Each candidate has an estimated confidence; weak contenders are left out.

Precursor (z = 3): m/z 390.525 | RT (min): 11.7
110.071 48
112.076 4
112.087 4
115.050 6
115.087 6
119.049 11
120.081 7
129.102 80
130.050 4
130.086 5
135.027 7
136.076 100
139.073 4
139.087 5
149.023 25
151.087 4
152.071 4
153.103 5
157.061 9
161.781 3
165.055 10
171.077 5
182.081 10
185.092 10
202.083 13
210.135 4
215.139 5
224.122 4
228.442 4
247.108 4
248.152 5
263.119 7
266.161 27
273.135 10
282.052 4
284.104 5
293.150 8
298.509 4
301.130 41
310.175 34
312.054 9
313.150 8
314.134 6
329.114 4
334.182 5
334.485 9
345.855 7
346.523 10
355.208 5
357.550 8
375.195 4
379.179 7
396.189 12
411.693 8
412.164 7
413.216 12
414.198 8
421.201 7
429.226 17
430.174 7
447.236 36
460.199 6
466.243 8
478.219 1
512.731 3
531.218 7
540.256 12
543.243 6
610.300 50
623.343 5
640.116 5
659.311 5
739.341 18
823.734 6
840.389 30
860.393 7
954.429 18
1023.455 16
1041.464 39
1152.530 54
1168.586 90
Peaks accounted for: y1 +Y (182.081), y2 +K (310.175), y3 +H (447.236), y3^2+ (224.122), y4 +Y (610.300), y5 +E (739.341), y6 +T (840.389), y7 +N (954.429), y8 +S (1041.464), b7 (860.393), y2-NH3 (293.150), y3-H2O (429.226), y6-H2O^2+ (411.693), y8-H2O (1023.455), b3-NH3 (313.150), b4-H2O (413.216), b4-NH3 (414.198), b5-NH3 (543.243), internal SN (202.083), internal HK (266.161), internal YH-CO (273.135), internal YH (301.130), internal EYH-H2O (412.164), internal EYH (430.174), internal TEYH (531.218), imm. H (110.071), imm. Y (136.076)
Top hit: KSNTEYHKY
Confidence: 0.99
PTMs: none
Chemical formula: C52H76N14O17
Intensity explained: 52%
Cleavages seen: 8 of 8
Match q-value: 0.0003
Protein: E3 ubiquitin-protein ligase HUWE1 (HUWE1, Q7Z6Z7)
Residues: 4263-4271
Taxon: Homo sapiens

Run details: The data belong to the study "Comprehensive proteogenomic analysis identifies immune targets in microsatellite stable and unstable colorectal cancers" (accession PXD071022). Material from Homo sapiens was analysed. The peptides went into the measurement without being digested by a protease. The instrument in this experiment was Orbitrap Ascend.